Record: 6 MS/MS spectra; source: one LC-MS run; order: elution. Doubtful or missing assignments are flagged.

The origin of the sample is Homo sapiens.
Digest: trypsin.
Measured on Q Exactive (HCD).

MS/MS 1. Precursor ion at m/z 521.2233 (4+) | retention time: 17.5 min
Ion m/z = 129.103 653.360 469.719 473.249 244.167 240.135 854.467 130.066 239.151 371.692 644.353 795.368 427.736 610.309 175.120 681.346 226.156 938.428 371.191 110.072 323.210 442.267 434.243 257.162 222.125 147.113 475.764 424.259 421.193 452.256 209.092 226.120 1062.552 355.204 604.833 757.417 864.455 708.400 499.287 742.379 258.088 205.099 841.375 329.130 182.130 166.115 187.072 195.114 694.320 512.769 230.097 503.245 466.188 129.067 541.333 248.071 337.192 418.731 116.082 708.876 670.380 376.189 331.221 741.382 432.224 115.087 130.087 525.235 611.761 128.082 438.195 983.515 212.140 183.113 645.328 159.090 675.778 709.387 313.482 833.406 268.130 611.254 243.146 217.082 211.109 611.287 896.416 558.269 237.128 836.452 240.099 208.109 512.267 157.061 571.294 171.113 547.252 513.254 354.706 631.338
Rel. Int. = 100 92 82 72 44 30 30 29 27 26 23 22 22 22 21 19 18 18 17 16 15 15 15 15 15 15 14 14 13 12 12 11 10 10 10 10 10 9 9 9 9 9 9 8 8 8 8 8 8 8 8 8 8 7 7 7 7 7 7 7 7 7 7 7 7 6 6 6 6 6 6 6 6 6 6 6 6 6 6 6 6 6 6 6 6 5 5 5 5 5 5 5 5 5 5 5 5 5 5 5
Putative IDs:
* NKEWSSEDGE[Dehydrated]PC[Carbamidomethyl]AHPNSR | likely, 65%
* NKEWSSED[Dehydrated]GEPC[Carbamidomethyl]AHPNSR | unlikely, 20%
Protein's organism: Homo sapiens
Peaks accounted for for the leading candidate:
m/z 110.072: Imm-H
m/z 159.090: Imm-W
m/z 175.120: y1
m/z 226.120: b2-NH3
m/z 237.128: y4++
m/z 243.146: b2
m/z 313.482: y8+++
m/z 329.130: int(PC[Carbamidomethyl]A)
m/z 421.193: y7++
m/z 466.188: int(PC[Carbamidomethyl]AH)
m/z 469.719: y8++
m/z 473.249: y4
m/z 525.235: y9++
m/z 558.269: b4
m/z 610.309: y5
m/z 611.254: y11++
m/z 611.761: y11++ isotope
m/z 675.778: y12++
m/z 681.346: y6
m/z 841.375: y7
m/z 938.428: y8

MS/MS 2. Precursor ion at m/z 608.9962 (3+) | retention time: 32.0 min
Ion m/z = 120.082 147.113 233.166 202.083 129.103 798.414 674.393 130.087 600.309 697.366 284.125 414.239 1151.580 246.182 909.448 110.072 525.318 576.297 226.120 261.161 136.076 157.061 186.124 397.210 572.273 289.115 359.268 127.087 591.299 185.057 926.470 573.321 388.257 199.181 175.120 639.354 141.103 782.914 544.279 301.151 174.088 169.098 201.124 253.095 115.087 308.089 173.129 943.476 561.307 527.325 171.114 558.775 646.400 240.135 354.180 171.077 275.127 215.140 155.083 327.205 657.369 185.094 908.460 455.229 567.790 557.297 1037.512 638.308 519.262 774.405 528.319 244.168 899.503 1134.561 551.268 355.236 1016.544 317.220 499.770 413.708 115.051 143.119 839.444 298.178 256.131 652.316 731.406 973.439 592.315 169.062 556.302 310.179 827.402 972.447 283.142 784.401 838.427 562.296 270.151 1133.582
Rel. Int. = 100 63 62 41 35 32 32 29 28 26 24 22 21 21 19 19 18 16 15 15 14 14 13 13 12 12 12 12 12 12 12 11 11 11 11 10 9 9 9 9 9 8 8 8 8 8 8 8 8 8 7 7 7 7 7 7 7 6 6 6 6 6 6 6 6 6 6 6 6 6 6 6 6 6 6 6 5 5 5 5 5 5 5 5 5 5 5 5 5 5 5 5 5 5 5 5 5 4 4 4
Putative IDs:
* FLDK[Carbamidomethyl]LPQQTGDHAGIK | likely, 70%
Peaks accounted for:
m/z 110.072: Imm-H
m/z 120.082: Imm-F
m/z 129.103: y1-H2O
m/z 130.087: y1-NH3
m/z 143.119: int(GI-CO)
m/z 147.113: y1
m/z 171.114: int(GI)
m/z 226.120: int(PQ)
m/z 233.166: a2
m/z 253.095: int(DH)
m/z 261.161: b2
m/z 301.151: int(DK[Carbamidomethyl])
m/z 317.220: y3
m/z 354.180: int(PQQ)
m/z 388.257: y4
m/z 414.239: int(LDK[Carbamidomethyl])
m/z 455.229: y9-NH3++
m/z 519.262: y10-NH3++
m/z 525.318: y5
m/z 527.325: int(LDK[Carbamidomethyl]L)
m/z 544.279: b4-NH3
m/z 556.302: b9-NH3++
m/z 561.307: b4
m/z 567.790: y11-NH3++
m/z 576.297: y11++
m/z 646.400: a5
m/z 657.369: b5-NH3
m/z 674.393: b5
m/z 697.366: y7
m/z 774.405: y14-NH3++
m/z 782.914: y14++
m/z 798.414: y8
m/z 839.444: y15++
m/z 899.503: b7
m/z 908.460: y9-H2O
m/z 909.448: y9-NH3
m/z 926.470: y9
m/z 1037.512: y10-NH3
m/z 1133.582: y11-H2O
m/z 1134.561: y11-NH3
m/z 1151.580: y11

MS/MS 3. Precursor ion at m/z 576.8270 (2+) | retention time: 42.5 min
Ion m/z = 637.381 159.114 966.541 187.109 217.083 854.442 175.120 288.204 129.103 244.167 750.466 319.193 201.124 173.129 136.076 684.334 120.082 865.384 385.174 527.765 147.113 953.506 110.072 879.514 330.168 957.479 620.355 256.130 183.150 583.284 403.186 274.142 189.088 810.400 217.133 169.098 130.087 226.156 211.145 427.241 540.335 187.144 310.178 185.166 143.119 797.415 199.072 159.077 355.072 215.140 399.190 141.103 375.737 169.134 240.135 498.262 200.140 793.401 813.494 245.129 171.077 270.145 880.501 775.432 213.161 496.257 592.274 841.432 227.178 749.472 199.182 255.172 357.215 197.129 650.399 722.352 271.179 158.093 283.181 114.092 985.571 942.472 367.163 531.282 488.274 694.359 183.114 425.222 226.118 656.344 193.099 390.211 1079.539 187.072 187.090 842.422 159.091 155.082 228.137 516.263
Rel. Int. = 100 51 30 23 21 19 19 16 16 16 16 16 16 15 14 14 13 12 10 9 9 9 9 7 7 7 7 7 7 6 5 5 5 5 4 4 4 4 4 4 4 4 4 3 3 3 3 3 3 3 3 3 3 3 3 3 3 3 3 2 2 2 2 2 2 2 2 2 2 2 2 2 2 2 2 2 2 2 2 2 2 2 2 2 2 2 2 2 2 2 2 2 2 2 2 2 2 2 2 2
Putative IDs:
* SVSELPIVH[Oxidation]R | likely, 70%
Peaks accounted for:
m/z 110.072: Imm-H
m/z 158.093: y1-NH3
m/z 159.114: a2
m/z 169.098: b2-H2O
m/z 175.120: y1
m/z 183.150: int(LP-CO)
m/z 185.166: int(IV-CO)
m/z 187.109: b2
m/z 189.088: int(SE-CO)
m/z 199.072: int(SE-H2O)
m/z 211.145: int(LP)
m/z 213.161: int(IV)
m/z 217.083: int(SE)
m/z 256.130: b3-H2O
m/z 274.142: b3
m/z 319.193: y5++
m/z 330.168: int(SEL)
m/z 375.737: y6++
m/z 385.174: b4-H2O
m/z 403.186: b4
m/z 427.241: y3
m/z 488.274: a5
m/z 498.262: b5-H2O
m/z 516.263: b5
m/z 540.335: y4
m/z 620.355: y5-NH3
m/z 637.381: y5
m/z 750.466: y6
m/z 879.514: y7
m/z 966.541: y8

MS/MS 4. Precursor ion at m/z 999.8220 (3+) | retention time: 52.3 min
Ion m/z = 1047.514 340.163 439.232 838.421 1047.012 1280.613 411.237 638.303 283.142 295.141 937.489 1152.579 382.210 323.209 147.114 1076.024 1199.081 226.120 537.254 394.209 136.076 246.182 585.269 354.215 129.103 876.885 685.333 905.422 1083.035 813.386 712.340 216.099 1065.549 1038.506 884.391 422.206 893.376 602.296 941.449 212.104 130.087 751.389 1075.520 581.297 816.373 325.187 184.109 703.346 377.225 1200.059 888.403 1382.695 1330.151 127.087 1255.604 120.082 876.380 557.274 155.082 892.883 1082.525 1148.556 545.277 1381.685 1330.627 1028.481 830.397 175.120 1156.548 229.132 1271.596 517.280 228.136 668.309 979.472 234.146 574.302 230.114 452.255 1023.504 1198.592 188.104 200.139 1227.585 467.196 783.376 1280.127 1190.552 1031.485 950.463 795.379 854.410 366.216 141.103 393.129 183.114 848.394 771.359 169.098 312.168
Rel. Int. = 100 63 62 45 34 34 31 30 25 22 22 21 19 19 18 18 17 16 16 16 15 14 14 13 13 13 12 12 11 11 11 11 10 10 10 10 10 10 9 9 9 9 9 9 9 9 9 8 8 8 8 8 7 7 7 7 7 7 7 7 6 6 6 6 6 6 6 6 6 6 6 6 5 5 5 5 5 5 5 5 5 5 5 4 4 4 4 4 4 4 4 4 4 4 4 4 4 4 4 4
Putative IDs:
* [Carbamidomethyl]-GPQVYTMAPPKEEMTQSQVSITC[Carbamidomethyl]MVK | likely, 70%
Peaks accounted for:
m/z 129.103: y1-H2O
m/z 130.087: y1-NH3
m/z 136.076: Imm-Y
m/z 141.103: int(AP-CO)
m/z 147.114: y1
m/z 169.098: int(AP)
m/z 184.109: a2
m/z 188.104: int(QS-CO)
m/z 200.139: int(QV-CO)
m/z 212.104: b2
m/z 216.099: int(QS)
m/z 226.120: int(PQ)
m/z 228.136: int(QV)
m/z 230.114: int(TQ)
m/z 246.182: y2
m/z 312.168: a3
m/z 323.209: int(PPK)
m/z 325.187: int(PQV)
m/z 340.163: b3
m/z 377.225: y3
m/z 393.129: int(TC[Carbamidomethyl]M)
m/z 411.237: a4
m/z 422.206: b4-NH3
m/z 439.232: b4
m/z 452.255: int(PPKE)
m/z 467.196: int(YTMA)
m/z 537.254: y4
m/z 574.302: a5
m/z 581.297: int(PPKEE)
m/z 585.269: b5-NH3
m/z 602.296: b5
m/z 638.303: y5
m/z 685.333: b6-H2O
m/z 703.346: b6
m/z 712.340: int(PPKEEM)
m/z 751.389: y6
m/z 816.373: b7-H2O
m/z 838.421: y7
m/z 888.403: b8-NH3
m/z 905.422: b8
m/z 937.489: y8
m/z 941.449: y16-NH3++
m/z 1038.506: y18-NH3++
m/z 1047.012: y18++
m/z 1065.549: y9
m/z 1082.525: y19++
m/z 1083.035: y19++ isotope
m/z 1152.579: y10
m/z 1271.596: y22-NH3++
m/z 1381.685: y12
m/z 1382.695: y12 isotope

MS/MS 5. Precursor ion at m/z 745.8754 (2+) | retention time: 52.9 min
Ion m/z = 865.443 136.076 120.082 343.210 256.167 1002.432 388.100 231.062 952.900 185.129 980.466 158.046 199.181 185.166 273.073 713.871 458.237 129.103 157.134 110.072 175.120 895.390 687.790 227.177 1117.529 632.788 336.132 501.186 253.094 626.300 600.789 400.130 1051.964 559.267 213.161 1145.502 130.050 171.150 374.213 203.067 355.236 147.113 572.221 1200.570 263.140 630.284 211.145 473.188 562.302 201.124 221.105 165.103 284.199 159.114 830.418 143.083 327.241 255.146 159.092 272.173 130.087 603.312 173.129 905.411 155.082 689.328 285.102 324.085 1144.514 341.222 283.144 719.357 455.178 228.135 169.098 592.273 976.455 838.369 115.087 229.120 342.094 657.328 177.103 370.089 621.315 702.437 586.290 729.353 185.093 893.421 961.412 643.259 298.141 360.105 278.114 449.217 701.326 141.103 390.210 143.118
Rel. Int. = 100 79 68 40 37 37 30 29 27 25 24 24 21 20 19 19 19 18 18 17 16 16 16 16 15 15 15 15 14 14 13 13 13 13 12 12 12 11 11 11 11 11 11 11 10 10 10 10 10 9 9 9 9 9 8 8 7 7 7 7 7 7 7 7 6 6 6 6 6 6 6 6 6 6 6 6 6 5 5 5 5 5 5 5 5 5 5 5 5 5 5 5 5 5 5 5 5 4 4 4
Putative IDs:
* IIM[Oxidation]HDPFAMRPF | confident, 99%
Modifications: oxidation on M3 | Cleavage: one end was not made by the enzyme
Peaks accounted for:
m/z 110.072: Imm-H
m/z 120.082: Imm-F
m/z 199.181: a2
m/z 227.177: b2
m/z 263.140: y2
m/z 374.213: b3
m/z 400.130: int(M[Oxidation]HD)
m/z 559.267: y9++
m/z 562.302: b5-CH4SO
m/z 600.789: y10-CH4SO++
m/z 603.312: int(PFAMR)
m/z 621.315: y5
m/z 626.300: b5
m/z 632.788: y10++
m/z 657.328: y11-CH4SO++
m/z 689.328: y11++
m/z 713.871: precursor-CH4SO++
m/z 865.443: y7
m/z 980.466: y8
m/z 1117.529: y9
m/z 1200.570: y10-CH4SO

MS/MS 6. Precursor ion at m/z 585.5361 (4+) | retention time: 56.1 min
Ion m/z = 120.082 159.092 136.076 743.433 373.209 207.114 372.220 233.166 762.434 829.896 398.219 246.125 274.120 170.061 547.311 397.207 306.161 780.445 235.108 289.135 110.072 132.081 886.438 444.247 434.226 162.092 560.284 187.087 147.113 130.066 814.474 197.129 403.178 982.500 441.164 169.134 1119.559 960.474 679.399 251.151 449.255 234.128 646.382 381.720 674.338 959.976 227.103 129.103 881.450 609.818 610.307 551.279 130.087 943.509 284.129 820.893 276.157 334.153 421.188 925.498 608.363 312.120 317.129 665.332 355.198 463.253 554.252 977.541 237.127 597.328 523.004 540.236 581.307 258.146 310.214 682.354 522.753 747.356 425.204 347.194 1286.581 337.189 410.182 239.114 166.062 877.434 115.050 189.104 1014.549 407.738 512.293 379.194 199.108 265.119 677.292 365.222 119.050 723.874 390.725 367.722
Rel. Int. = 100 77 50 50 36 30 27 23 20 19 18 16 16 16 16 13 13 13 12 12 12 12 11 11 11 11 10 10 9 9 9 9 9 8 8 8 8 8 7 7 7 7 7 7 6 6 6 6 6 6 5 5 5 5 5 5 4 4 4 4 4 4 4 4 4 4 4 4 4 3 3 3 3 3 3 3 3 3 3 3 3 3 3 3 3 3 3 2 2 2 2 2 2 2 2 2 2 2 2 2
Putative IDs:
* FSWFID[Dehydrated]DVEVHTAQTHAPEK | possible, 45%
* FSWFIDD[Dehydrated]VEVHTAQTHAPEK | possible, 45%
Peaks accounted for for the leading candidate:
m/z 110.072: Imm-H
m/z 120.082: Imm-F
m/z 129.103: y1-H2O
m/z 130.087: y1-NH3
m/z 147.113: y1
m/z 159.092: Imm-W
m/z 199.108: int(PE-CO)
m/z 207.114: a2
m/z 227.103: int(PE)
m/z 235.108: b2
m/z 239.114: int(HT)
m/z 246.125: int(SW-CO)
m/z 258.146: y2-H2O
m/z 274.120: int(SW)
m/z 276.157: y2
m/z 312.120: int(D[Dehydrated]DV)
m/z 355.198: y3-H2O
m/z 373.209: y3
m/z 403.178: b3-H2O
m/z 421.188: b3
m/z 425.204: int(ID[Dehydrated]DV)
m/z 441.164: int(D[Dehydrated]DVE)
m/z 444.247: y4
m/z 551.279: y10-H2O++
m/z 560.284: y10++
m/z 581.307: y5
m/z 609.818: y11++
m/z 665.332: y6-NH3
m/z 674.338: y12++
m/z 682.354: y6
m/z 723.874: y13++
m/z 820.893: y15-H2O++
m/z 829.896: y15++
m/z 877.434: y16-H2O++
m/z 881.450: y8
m/z 886.438: y16++
m/z 959.976: y17++
m/z 960.474: y17++ isotope
m/z 982.500: y9
m/z 1119.559: y10